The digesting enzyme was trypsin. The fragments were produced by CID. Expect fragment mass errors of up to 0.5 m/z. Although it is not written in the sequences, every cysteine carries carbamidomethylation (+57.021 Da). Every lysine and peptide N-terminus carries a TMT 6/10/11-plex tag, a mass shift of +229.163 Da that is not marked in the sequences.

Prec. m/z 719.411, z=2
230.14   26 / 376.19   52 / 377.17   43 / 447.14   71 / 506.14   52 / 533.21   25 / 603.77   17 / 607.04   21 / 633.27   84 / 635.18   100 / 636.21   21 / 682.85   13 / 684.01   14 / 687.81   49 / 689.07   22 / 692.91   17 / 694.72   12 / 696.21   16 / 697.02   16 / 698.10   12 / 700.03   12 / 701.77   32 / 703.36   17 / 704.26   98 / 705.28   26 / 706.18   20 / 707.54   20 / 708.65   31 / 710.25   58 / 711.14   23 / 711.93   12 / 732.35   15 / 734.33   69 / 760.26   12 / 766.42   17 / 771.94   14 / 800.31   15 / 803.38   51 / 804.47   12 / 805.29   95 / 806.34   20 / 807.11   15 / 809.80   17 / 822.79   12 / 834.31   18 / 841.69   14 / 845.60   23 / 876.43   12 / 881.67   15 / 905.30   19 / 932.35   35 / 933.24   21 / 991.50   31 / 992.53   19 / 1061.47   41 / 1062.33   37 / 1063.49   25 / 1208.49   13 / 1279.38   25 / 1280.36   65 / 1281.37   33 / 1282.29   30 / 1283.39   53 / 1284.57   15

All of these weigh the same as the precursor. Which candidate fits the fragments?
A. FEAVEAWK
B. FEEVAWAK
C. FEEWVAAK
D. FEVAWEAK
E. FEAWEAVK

B. Count of matched b and y ions: 9 for A, 14 for B, 10 for C, 8 for D and 6 for E.

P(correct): 0.99
Annotated peaks: 376.19 = y1+, 447.14 = y2+, 633.27 = y3+, 704.26 = y4+, 803.38 = y5+, 932.35 = y6+, 1061.47 = y7+, 506.14 = b2+, 635.18 = b3+, 734.33 = b4+, 805.29 = b5+, 991.50 = b6+, 710.25 = parent-H2O++, 636.21 = b3+ M+1, 705.28 = y4+ M+1, 804.47 = y5+ M+1, 806.34 = b5+ M+1, 933.24 = y6+ M+1, 992.53 = b6+ M+1